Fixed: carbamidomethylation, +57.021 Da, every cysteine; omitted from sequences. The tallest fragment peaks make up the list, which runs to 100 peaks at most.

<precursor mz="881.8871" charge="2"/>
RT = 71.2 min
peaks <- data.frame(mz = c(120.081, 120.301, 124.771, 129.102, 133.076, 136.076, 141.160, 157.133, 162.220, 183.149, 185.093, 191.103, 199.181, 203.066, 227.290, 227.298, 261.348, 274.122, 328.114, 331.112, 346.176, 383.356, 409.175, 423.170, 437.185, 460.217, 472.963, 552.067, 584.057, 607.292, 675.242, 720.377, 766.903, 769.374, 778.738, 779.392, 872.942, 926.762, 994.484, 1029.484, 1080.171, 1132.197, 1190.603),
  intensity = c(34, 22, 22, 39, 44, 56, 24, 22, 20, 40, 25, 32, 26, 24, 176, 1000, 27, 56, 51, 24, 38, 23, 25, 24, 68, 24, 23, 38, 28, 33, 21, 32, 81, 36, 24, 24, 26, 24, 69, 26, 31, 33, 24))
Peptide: LCYVALDFENEM(+15.99)ATA (90%)
Modified residues: oxidation on M12
Molecular formula: C76H115N17O27S2
Calculated monoisotopic mass: 1761.7590 Da
Error: +0.4 ppm
Matched intensity: 13%
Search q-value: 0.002
Specificity: one end was not made by the enzyme
Peak annotations: 437.19 -> b(3), 136.08 -> Y immonium, 274.12 -> b(2), 120.08 -> F immonium, 607.29 -> b(5), 720.38 -> b(6), 191.10 -> y(2), 409.18 -> y(4)

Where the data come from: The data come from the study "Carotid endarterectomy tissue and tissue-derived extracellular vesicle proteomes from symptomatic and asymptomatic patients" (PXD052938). Sample organism: Homo sapiens. Cleaved with trypsin. Peptides were fragmented with HCD and the spectra were recorded on Orbitrap Exploris 480.